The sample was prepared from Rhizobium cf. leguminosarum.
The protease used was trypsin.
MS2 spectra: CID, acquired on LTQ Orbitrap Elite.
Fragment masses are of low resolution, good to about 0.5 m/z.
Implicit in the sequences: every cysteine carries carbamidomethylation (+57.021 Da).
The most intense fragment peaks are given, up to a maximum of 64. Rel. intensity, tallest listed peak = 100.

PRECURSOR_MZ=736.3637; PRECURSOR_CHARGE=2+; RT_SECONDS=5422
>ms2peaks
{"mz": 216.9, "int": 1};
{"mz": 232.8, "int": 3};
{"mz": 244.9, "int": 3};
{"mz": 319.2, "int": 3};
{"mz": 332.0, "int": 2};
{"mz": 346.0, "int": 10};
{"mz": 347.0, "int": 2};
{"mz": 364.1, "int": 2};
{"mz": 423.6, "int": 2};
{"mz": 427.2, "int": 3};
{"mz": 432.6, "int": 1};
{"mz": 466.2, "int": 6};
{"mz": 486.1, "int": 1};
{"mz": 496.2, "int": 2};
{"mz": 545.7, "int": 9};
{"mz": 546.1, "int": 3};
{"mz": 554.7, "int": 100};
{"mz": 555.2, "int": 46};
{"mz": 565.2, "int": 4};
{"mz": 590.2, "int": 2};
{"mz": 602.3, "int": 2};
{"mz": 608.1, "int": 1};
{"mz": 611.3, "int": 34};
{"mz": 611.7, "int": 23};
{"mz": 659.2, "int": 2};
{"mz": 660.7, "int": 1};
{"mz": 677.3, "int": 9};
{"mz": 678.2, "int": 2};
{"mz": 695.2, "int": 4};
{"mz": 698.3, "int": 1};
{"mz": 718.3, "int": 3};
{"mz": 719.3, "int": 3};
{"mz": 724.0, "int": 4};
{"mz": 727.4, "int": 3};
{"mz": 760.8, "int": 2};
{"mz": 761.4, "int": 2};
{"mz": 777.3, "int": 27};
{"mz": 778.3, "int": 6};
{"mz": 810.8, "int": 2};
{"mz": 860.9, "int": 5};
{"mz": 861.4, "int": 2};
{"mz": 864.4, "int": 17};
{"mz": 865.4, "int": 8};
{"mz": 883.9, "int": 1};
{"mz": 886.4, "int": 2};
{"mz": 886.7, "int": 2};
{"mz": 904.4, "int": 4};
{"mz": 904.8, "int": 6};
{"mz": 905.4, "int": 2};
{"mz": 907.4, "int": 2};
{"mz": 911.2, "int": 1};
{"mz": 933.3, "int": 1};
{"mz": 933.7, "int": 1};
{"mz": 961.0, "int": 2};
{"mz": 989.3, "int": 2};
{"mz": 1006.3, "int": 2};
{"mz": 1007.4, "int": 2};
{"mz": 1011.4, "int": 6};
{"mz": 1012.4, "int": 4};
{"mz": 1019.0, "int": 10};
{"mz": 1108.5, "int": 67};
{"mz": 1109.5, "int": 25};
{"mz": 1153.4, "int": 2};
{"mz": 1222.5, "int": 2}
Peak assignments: 319.2 y3 +SGR; 466.2 y4 +F; 565.2 y5 +V; 777.3 y7 +PD; 864.4 y8 +S; 1011.4 y9 +F; 1108.5 y10 +P; 554.7 y10^2; 611.3 y11^2 +L; 695.2 b6; 907.4 b8 +PD; 545.7 y10-H2O^2; 346.0 b3-H2O; 590.2 b5-H2O; 677.3 b6-H2O; 727.4 precursor-H2O^2; 678.2 b6-H2O isotope; 778.3 y7 isotope; 865.4 y8 isotope; 1012.4 y9 isotope; 1109.5 y10 isotope
Peptide call: YSLPFSPDVFSGR
Estimated probability: 0.99
Alternatives: none close
Mods: none
Molecular formula: C69H98N16O20
Theoretical neutral mass: 1470.7143 Da
Mass error: -1.0 ppm
Cleavages seen: 8 of 12
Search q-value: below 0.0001
Neutral mass: 1470.713 Da
Order not fixed by the main ion series: Y1-S2, P7-D8, S11-R13